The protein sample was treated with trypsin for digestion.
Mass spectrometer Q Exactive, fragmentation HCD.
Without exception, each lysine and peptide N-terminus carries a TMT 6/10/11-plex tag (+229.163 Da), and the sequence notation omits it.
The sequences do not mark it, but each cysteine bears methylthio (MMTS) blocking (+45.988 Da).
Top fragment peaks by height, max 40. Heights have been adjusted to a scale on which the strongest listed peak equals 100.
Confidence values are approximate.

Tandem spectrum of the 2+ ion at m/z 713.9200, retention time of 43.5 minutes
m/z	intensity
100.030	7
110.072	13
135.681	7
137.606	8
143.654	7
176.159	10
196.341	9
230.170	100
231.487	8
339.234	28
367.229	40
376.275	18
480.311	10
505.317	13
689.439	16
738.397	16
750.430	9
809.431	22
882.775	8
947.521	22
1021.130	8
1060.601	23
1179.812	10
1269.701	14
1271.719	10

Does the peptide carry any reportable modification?
Modifications to report: none.

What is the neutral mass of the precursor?
Subtract 1.00728 from the m/z and multiply the result by 2: 1425.825 Da.

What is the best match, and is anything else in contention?
  HIEEAIEK (prob. 0.99)

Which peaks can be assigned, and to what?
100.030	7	unassigned
110.072	13	immonium H
135.681	7	unassigned
137.606	8	unassigned
143.654	7	unassigned
176.159	10	unassigned
196.341	9	unassigned
230.170	100	whole tag
231.487	8	unassigned
339.234	28	a(1)
367.229	40	b(1)
376.275	18	y(1)
480.311	10	b(2)
505.317	13	y(2)
689.439	16	y(4)
738.397	16	b(4)
750.430	9	unassigned
809.431	22	b(5)
882.775	8	unassigned
947.521	22	y(6)
1021.130	8	unassigned
1060.601	23	y(7)
1179.812	10	unassigned
1269.701	14	unassigned
1271.719	10	unassigned

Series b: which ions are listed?
b1, b2, b4 and b5.